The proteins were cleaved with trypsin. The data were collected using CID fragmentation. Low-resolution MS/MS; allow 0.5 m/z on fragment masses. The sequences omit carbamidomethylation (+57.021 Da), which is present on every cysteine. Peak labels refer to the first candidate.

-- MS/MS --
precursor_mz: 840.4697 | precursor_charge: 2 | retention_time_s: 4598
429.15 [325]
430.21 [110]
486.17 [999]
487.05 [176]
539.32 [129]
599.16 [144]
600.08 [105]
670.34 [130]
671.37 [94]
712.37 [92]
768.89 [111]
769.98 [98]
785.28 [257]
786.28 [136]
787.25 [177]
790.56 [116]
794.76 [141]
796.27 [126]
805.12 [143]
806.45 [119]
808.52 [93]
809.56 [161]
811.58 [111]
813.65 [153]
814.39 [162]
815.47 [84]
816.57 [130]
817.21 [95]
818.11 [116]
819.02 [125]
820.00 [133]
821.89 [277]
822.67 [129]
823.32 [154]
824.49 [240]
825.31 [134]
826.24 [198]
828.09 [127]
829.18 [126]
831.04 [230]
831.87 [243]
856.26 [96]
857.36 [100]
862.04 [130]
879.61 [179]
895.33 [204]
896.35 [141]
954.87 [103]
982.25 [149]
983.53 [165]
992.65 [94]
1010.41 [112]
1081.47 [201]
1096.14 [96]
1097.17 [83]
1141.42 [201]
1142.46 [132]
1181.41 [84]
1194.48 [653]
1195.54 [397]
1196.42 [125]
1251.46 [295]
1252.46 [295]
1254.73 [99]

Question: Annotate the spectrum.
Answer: 486.17 = y5 | 1194.48 = b13 | 1195.54 = b13 isotope | 429.15 = y4 | 1251.46 = b14 | 785.28 = y8 | 895.33 = b10 | 1081.47 = b12 | 1141.42 = y12 | 487.05 = y5 isotope | 599.16 = y6 | 896.35 = b10 isotope | 786.28 = y8 isotope | 1142.46 = y12 isotope | 670.34 = y7 | 539.32 = b6 | 1010.41 = b11 | 430.21 = y4 isotope | 856.26 = y9

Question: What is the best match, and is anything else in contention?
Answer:
  AAIAVLGDLADALGPNAK: 99%

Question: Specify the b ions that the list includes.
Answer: b6, b10, b11, b12, b13 and b14.